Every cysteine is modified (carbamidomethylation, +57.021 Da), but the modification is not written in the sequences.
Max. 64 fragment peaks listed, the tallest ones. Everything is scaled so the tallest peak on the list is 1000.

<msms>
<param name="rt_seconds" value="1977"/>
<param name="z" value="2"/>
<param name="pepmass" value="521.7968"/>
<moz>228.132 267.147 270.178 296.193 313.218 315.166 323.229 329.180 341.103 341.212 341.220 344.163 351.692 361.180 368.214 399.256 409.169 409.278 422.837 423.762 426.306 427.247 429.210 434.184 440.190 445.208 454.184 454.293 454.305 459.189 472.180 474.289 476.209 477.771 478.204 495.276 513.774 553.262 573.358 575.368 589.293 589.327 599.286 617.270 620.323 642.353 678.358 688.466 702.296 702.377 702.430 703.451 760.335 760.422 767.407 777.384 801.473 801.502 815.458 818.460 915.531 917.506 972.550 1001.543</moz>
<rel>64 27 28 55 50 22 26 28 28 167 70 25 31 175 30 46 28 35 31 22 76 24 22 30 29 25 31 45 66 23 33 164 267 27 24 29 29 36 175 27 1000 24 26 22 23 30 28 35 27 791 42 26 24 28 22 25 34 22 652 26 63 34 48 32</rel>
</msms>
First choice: AGVLIIDADR
Confidence: confident
Lower-ranked matches: none
PTMs: none | Mass error: -2.7 ppm | Source protein: Aspartyl/glutamyl-tRNA(Asn/Gln) amidotransferase subunit B (gatB, Q9A5L1) | Residues: 339-348 | Protein's organism: Caulobacter vibrioides | Order taken from the database: A1-V3, A8-R10
Fragment matches: 228.132: b3, 270.178: int(GVL), 341.220: b4, 351.692: y6 2+, 361.180: y3, 426.306: a5, 454.305: b5, 459.189: y4-NH3, 476.209: y4, 477.771: y9-NH3 2+, 589.293: y5, 702.377: y6, 815.458: y7

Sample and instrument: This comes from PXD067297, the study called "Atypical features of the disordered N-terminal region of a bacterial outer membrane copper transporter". The sample is from Caulobacter vibrioides NA1000. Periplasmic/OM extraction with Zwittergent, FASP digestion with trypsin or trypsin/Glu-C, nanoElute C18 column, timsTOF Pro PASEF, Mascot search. Experimental condition: strain: NA1000; medium: PYE. Digestion was done with trypsin. Acquisition was done on timsTOF Pro.